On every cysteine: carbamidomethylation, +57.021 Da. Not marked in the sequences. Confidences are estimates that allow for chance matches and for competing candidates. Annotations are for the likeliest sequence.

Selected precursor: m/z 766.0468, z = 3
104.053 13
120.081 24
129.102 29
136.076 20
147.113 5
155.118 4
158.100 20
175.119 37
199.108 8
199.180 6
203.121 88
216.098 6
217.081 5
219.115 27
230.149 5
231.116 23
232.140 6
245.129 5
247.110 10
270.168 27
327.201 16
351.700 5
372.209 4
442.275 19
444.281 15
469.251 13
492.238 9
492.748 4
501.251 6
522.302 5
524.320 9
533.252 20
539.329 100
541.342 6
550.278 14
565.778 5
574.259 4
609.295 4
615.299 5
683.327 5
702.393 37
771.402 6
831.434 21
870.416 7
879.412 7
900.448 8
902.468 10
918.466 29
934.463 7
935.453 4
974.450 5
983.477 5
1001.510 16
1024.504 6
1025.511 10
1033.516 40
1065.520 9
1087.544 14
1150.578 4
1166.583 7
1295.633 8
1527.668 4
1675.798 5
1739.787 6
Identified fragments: y1 (175.119) | y2 (232.140) | y4 (442.275) | y5 (539.329) | y5++ (270.168) | y6 (702.393) | y6++ (351.700) | y7 (831.434) | y8 (918.466) | y10 (1166.583) | y11 (1295.633) | y15++ (870.416) | y16++ (934.463) | y18++ (1033.516) | b2 (231.116) | b9 (1001.510) | b10++ (565.778) | b15++ (879.412) | y5-NH3 (522.302) | y8-H2O (900.448) | y16-CH4SO++ (902.468) | b9-NH3++ (492.748) | b15-H2O (1739.787) | a2 (203.121) | internal PT (199.108) | internal SE (217.081) | internal TK (230.149) | internal PTK (327.201) | imm(M) (104.053) | imm(F) (120.081) | imm(Y) (136.076)
Candidate: MVPTKPM[Oxidation]TVETFSEYPPLGR [confident]
Modifications: oxidation on M7
Elemental formula: C103H162N24O31S2
Calculated monoisotopic mass: 2295.1279 Da
Precursor mass error: -4.1 ppm
Cleavages seen: 12 of 19

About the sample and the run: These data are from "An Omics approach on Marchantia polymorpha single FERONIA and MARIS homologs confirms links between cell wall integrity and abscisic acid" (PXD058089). This sample is of Marchantia polymorpha origin. Sample details: run type: fraction series; material: thallus with rhizoids; pooled conditions: Tak-1, Tak-2, Mpfer-1, Mpmri-1; extract: strong cation exchange fractionation; fraction: SCX fraction 7. The protease used was trypsin. The measurements used Q Exactive Plus as the mass spectrometer and HCD for fragmentation.